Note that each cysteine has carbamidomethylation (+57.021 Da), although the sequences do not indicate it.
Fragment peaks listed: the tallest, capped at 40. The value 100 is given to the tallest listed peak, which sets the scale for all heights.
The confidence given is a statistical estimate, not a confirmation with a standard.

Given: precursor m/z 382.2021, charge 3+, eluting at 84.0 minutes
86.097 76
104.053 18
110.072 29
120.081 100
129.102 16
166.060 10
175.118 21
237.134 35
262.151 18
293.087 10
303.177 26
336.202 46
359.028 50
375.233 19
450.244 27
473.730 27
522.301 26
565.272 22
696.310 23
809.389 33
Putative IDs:
#1 VVHIMDFQR | very high, 99%
Theoretical neutral mass: 1143.5859 Da
Precursor error: -1.2 ppm
Cleavages seen: 7 of 8
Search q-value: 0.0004
Protein's organism: Homo sapiens
Measured neutral mass: 1143.584 Da
Marked peaks:
86.10: Imm-L/I
104.05: Imm-M
110.07: Imm-H
120.08: Imm-F
175.12: y1
237.13: int. VH
303.18: y2
336.20: b3
450.24: y3
473.73: y7(2+)
565.27: y4
696.31: y5
809.39: y6

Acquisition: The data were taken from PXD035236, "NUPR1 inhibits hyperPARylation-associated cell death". The sample material stems from Homo sapiens. The sample: strain: MiaPaCa-2; material: cell lysate immunoprecipitate; treatment: glucose starvation; time: 24 h; extract: anti-GFP immunoprecipitation (GFP-Trap). The protease used was trypsin. Fragmentation by HCD; spectra measured on Q Exactive Plus.